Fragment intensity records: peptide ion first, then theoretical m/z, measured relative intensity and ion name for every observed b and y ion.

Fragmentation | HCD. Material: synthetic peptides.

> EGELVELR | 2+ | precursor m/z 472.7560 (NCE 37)
175.119 (I=0.40) = y(1)
187.071 (I=0.18) = b(2)
258.661 (I=0.02) = y(4)^2
288.203 (I=0.86) = y(2)
316.114 (I=0.11) = b(3)
417.246 (I=0.88) = y(3)
516.314 (I=1.00) = y(4)
528.266 (I=0.02) = b(5)
629.398 (I=0.52) = y(5)
758.441 (I=0.10) = y(6)
815.462 (I=0.15) = y(7)

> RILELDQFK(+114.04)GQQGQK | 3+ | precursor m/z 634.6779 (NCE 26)
147.113 (I=0.12) = y(1)
270.192 (I=0.02) = b(2)
275.171 (I=0.03) = y(2)
313.205 (I=0.01) = b(5)^2
323.169 (I=0.01) = y(6)^2
332.193 (I=0.18) = y(3)
370.719 (I=0.06) = b(6)^2
383.277 (I=0.09) = b(3)
434.748 (I=0.03) = b(7)^2
444.238 (I=0.21) = y(7)^2
460.251 (I=0.09) = y(4)
508.282 (I=0.03) = b(8)^2
512.319 (I=0.21) = b(4)
517.773 (I=0.24) = y(8)^2
581.802 (I=0.10) = y(9)^2
588.310 (I=0.06) = y(5)
625.403 (I=0.23) = b(5)
629.351 (I=0.57) = b(9)^2
639.315 (I=0.04) = y(10)^2
645.331 (I=1.00) = y(6)
657.862 (I=0.02) = b(10)^2
695.857 (I=0.03) = y(11)^2
721.891 (I=0.04) = b(11)^2
740.430 (I=0.47) = b(6)
760.379 (I=0.01) = y(12)^2
785.920 (I=0.06) = b(12)^2
814.431 (I=0.03) = b(13)^2
868.489 (I=0.37) = b(7)
878.460 (I=0.06) = b(14)^2
887.469 (I=0.29) = y(7)
1015.557 (I=0.24) = b(8)
1034.538 (I=0.12) = y(8)
1257.695 (I=0.01) = b(9)

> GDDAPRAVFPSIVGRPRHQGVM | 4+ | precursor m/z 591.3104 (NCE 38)
150.058 (I=0.18) = y(1)
173.056 (I=0.14) = b(2)
249.127 (I=0.01) = y(2)
288.083 (I=0.14) = b(3)
342.159 (I=0.02) = b(7)^2
391.693 (I=0.03) = b(8)^2
478.598 (I=0.08) = y(13)^3
519.275 (I=0.04) = y(9)^2
557.270 (I=0.03) = b(11)^2
568.809 (I=0.14) = y(10)^2
571.266 (I=0.03) = y(5)
612.274 (I=0.03) = b(6)
625.351 (I=0.22) = y(11)^2
668.707 (I=0.25) = y(18)^3
668.867 (I=0.53) = y(12)^2
683.311 (I=0.13) = b(7)
686.364 (I=0.05) = b(19)^3
692.386 (I=0.20) = y(19)^3
705.372 (I=0.09) = b(20)^3
717.393 (I=1.00) = y(13)^2
730.729 (I=0.25) = y(20)^3
782.379 (I=0.31) = b(8)
790.928 (I=0.09) = y(14)^2
824.420 (I=0.09) = y(7)
840.462 (I=0.05) = y(15)^2
875.980 (I=0.05) = y(16)^2
929.448 (I=0.16) = b(9)

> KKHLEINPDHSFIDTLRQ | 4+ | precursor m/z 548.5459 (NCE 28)
129.102 (I=0.38) = b(2)^2
147.076 (I=1.00) = y(1)
257.197 (I=0.08) = b(2)
303.178 (I=0.04) = y(2)
318.695 (I=0.06) = b(5)^2
375.237 (I=0.18) = b(6)^2
404.888 (I=0.04) = b(10)^3
416.262 (I=0.06) = y(3)
432.259 (I=0.24) = b(7)^2
433.898 (I=0.18) = b(11)^3
443.558 (I=0.06) = y(11)^3
482.921 (I=0.10) = b(12)^3
517.309 (I=0.18) = y(4)
538.298 (I=0.10) = b(9)^2
558.793 (I=0.06) = y(9)^2
558.958 (I=0.08) = b(14)^3
606.828 (I=0.10) = b(10)^2
616.307 (I=0.08) = y(10)^2
632.336 (I=0.38) = y(5)
645.662 (I=0.08) = y(16)^3
650.344 (I=0.12) = b(11)^2
664.833 (I=0.54) = y(11)^2
682.369 (I=0.06) = b(17)^3
721.855 (I=0.18) = y(12)^2
723.878 (I=0.08) = b(12)^2
745.420 (I=0.20) = y(6)
778.397 (I=0.08) = y(13)^2
892.489 (I=0.06) = y(7)

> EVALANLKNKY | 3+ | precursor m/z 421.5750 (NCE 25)
182.081 (I=0.06) = y(1)
229.118 (I=0.03) = b(2)
310.176 (I=0.02) = y(2)
333.203 (I=0.01) = y(5)^2
390.224 (I=0.10) = y(6)^2
424.219 (I=0.04) = y(3)
425.743 (I=0.91) = y(7)^2
482.285 (I=0.59) = y(8)^2
517.803 (I=1.00) = y(9)^2
552.314 (I=0.07) = y(4)
567.338 (I=0.02) = y(10)^2
665.398 (I=0.05) = y(5)
779.441 (I=0.07) = y(6)
850.478 (I=0.11) = y(7)

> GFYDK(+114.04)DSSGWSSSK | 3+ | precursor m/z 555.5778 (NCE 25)
147.113 (I=0.02) = y(1)
205.097 (I=0.17) = b(2)
234.145 (I=0.02) = y(2)
297.648 (I=0.02) = y(5)^2
321.177 (I=0.05) = y(3)
326.158 (I=0.02) = y(6)^2
368.160 (I=0.03) = b(3)
369.674 (I=0.03) = y(7)^2
408.209 (I=0.19) = y(4)
413.190 (I=0.01) = y(8)^2
464.196 (I=0.01) = b(7)^2
483.187 (I=0.02) = b(4)
591.773 (I=0.20) = y(10)^2
594.288 (I=0.10) = y(5)
649.286 (I=0.31) = y(11)^2
651.310 (I=0.26) = y(6)
725.325 (I=0.02) = b(5)
730.818 (I=1.00) = y(12)^2
738.342 (I=0.14) = y(7)
825.374 (I=0.10) = y(8)
840.352 (I=0.02) = b(6)
927.384 (I=0.02) = b(7)
940.401 (I=0.12) = y(9)
1071.438 (I=0.01) = b(9)
1182.539 (I=0.01) = y(10)

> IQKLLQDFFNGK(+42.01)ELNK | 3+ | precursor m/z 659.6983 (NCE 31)
147.113 (I=0.21) = y(1)
242.150 (I=0.32) = b(2)
261.156 (I=0.30) = y(2)
370.245 (I=0.05) = b(3)
374.240 (I=0.23) = y(3)
420.253 (I=0.18) = b(7)^2
483.329 (I=0.09) = b(4)
503.282 (I=0.34) = y(4)
596.413 (I=0.10) = b(5)
673.388 (I=0.20) = y(5)
730.409 (I=0.79) = y(6)
839.499 (I=0.31) = b(7)
844.452 (I=1.00) = y(7)
868.473 (I=0.26) = y(14)^2
986.567 (I=0.25) = b(8)
991.521 (I=0.57) = y(8)
1253.616 (I=0.06) = y(10)

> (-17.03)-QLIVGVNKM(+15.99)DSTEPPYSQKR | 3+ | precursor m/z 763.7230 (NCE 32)
175.119 (I=0.12) = y(1)
225.123 (I=0.02) = b(2)
303.214 (I=0.03) = y(2)
338.207 (I=0.24) = b(3)
341.188 (I=0.02) = y(5)^2
389.714 (I=0.22) = y(6)^2
437.276 (I=0.11) = b(4)
438.240 (I=1.00) = y(7)^2
494.297 (I=0.17) = b(5)
518.305 (I=0.09) = y(4)
593.366 (I=0.05) = b(6)
681.368 (I=0.08) = y(5)
778.421 (I=0.48) = y(6)
848.902 (I=0.03) = y(14)^2
875.473 (I=0.87) = y(7)
886.432 (I=0.03) = b(16)^2
926.947 (I=0.13) = y(16)^2
976.481 (I=0.05) = y(17)^2
1004.516 (I=0.09) = y(8)
1097.566 (I=0.07) = b(10)
1105.564 (I=0.04) = y(9)
1192.596 (I=0.04) = y(10)
1307.623 (I=0.03) = y(11)
1414.688 (I=0.04) = b(13)

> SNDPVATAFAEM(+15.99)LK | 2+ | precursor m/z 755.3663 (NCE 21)
147.113 (I=0.06) = y(1)
202.082 (I=0.17) = b(2)
260.197 (I=0.04) = y(2)
317.109 (I=0.47) = b(3)
407.232 (I=0.07) = y(3)
414.162 (I=0.09) = b(4)
513.230 (I=0.22) = b(5)
536.275 (I=0.11) = y(4)
584.267 (I=0.36) = b(6)
597.315 (I=1.00) = y(11)^2
607.312 (I=0.20) = y(5)
654.829 (I=0.33) = y(12)^2
685.315 (I=0.20) = b(7)
754.380 (I=0.37) = y(6)
756.352 (I=0.13) = b(8)
825.417 (I=0.39) = y(7)
903.421 (I=0.06) = b(9)
926.465 (I=0.55) = y(8)
974.458 (I=0.03) = b(10)
997.502 (I=0.47) = y(9)
1096.571 (I=0.10) = y(10)
1103.500 (I=0.02) = b(11)
1193.623 (I=0.47) = y(11)
1250.536 (I=0.02) = b(12)
1308.650 (I=0.10) = y(12)
1363.620 (I=0.03) = b(13)

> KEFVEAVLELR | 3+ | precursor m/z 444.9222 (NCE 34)
175.119 (I=0.36) = y(1)
258.145 (I=0.08) = b(2)
265.668 (I=0.08) = y(4)^2
288.203 (I=0.58) = y(2)
315.203 (I=0.01) = y(5)^2
317.166 (I=0.02) = b(5)^2
405.213 (I=0.08) = b(3)
417.246 (I=0.58) = y(3)
504.282 (I=0.19) = b(4)
530.330 (I=1.00) = y(4)
629.398 (I=0.17) = y(5)
633.324 (I=0.16) = b(5)
700.435 (I=0.11) = y(6)
704.361 (I=0.28) = b(6)
803.430 (I=0.06) = b(7)
829.478 (I=0.01) = y(7)

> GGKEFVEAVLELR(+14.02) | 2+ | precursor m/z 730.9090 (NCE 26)
189.135 (I=0.08) = y(1)
243.145 (I=0.26) = b(3)
302.219 (I=0.25) = y(2)
372.188 (I=0.51) = b(4)
431.261 (I=0.15) = y(3)
519.256 (I=0.44) = b(5)
544.345 (I=0.28) = y(4)
618.325 (I=0.56) = b(6)
643.414 (I=0.28) = y(5)
673.888 (I=0.25) = y(11)^2
702.398 (I=0.07) = y(12)^2
714.451 (I=0.47) = y(6)
747.367 (I=0.20) = b(7)
818.404 (I=0.14) = b(8)
843.493 (I=1.00) = y(7)
917.473 (I=0.18) = b(9)
942.562 (I=0.68) = y(8)
1030.557 (I=0.08) = b(10)
1089.630 (I=0.81) = y(9)
1159.599 (I=0.14) = b(11)
1218.673 (I=0.55) = y(10)
1272.683 (I=0.04) = b(12)

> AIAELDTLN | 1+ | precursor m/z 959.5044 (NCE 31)
185.128 (I=0.47) = b(2)
246.145 (I=0.18) = y(2)
256.166 (I=0.48) = b(3)
347.193 (I=0.12) = y(3)
385.208 (I=1.00) = b(4)
498.292 (I=0.24) = b(5)
613.319 (I=0.16) = b(6)
714.367 (I=0.39) = b(7)

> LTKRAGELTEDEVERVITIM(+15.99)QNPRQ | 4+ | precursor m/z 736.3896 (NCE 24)
147.076 (I=1.00) = y(1)
395.187 (I=0.20) = y(6)^2
400.230 (I=0.40) = y(3)
435.264 (I=0.20) = b(8)^2
451.729 (I=0.10) = y(7)^2
485.788 (I=0.30) = b(9)^2
514.273 (I=0.30) = y(4)
550.309 (I=0.30) = b(10)^2
607.822 (I=0.40) = b(11)^2
608.329 (I=0.20) = y(10)^2
609.658 (I=0.30) = b(16)^3
642.332 (I=0.50) = y(5)
647.353 (I=0.20) = b(17)^3
672.344 (I=0.30) = b(12)^2
681.036 (I=0.50) = b(18)^3
686.380 (I=0.10) = y(11)^2
721.878 (I=0.10) = b(13)^2
750.901 (I=0.40) = y(12)^2
756.436 (I=0.20) = b(7)
767.742 (I=0.20) = b(20)^3
789.367 (I=0.40) = y(6)
800.435 (I=0.50) = y(13)^2
848.443 (I=0.10) = b(22)^3
864.957 (I=0.30) = y(14)^2
869.520 (I=0.20) = b(8)
910.140 (I=0.20) = y(23)^3
913.984 (I=0.20) = b(16)^2
922.470 (I=0.70) = y(15)^2
943.822 (I=0.10) = y(24)^3
970.526 (I=0.30) = b(17)^2
986.991 (I=0.30) = y(16)^2
1003.499 (I=0.20) = y(8)
1021.050 (I=0.30) = b(18)^2
1037.515 (I=0.20) = y(17)^2
1077.592 (I=0.30) = b(19)^2

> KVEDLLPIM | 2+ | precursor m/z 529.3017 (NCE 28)
150.058 (I=0.35) = y(1)
263.142 (I=0.07) = y(2)
349.708 (I=0.04) = b(6)^2
357.213 (I=0.02) = b(3)
360.195 (I=0.55) = y(3)
398.234 (I=0.29) = b(7)^2
472.240 (I=0.03) = b(4)
473.279 (I=0.05) = y(4)
585.324 (I=0.10) = b(5)
698.408 (I=1.00) = b(6)
795.461 (I=0.06) = b(7)
908.545 (I=0.32) = b(8)